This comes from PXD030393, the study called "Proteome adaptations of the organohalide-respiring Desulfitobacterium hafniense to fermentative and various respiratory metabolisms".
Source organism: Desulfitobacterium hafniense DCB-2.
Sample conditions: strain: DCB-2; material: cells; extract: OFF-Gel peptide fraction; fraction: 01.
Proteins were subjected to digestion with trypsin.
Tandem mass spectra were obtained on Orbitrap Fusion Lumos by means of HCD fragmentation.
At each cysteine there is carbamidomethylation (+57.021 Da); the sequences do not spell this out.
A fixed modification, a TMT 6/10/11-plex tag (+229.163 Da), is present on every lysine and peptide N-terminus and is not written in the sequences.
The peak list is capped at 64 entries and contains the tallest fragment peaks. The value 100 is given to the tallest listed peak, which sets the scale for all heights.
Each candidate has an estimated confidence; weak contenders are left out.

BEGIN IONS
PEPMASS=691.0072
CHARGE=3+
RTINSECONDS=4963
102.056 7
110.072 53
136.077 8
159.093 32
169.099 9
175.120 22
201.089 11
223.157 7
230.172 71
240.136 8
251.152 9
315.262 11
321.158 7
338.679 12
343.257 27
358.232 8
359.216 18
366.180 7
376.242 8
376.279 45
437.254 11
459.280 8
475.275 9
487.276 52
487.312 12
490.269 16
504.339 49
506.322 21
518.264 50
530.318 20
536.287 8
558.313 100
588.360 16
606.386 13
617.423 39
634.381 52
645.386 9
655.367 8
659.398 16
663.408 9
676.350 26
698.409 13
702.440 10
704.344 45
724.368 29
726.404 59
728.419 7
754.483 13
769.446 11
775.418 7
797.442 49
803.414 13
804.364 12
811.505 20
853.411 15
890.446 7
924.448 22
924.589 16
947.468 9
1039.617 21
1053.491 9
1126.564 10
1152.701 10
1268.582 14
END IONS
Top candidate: AGCWVSGAEAEGTEVYR
Chance of being right: 90%
Theoretical neutral mass: 2069.9679 Da | Mass error: +15.4 ppm | Matched intensity: 32% | Protein's organism: Desulfitobacterium hafniense | Measured neutral mass: 2070.000 Da | Residues whose order the peaks leave open: A1-G2, G12-E14, V15-Y16
Annotated peaks:
102.056  E immonium
136.077  Y immonium
159.093  W immonium
175.120  y1
230.172  whole tag
321.158  y2-NH3
358.232  b2
437.254  y3
490.269  a3
518.264  b3
676.350  a4
704.344  b4
724.368  y6
775.418  a5
803.414  b5
853.411  y7
890.446  b6
924.448  y8
947.468  b7
1053.491  y9
1268.582  y12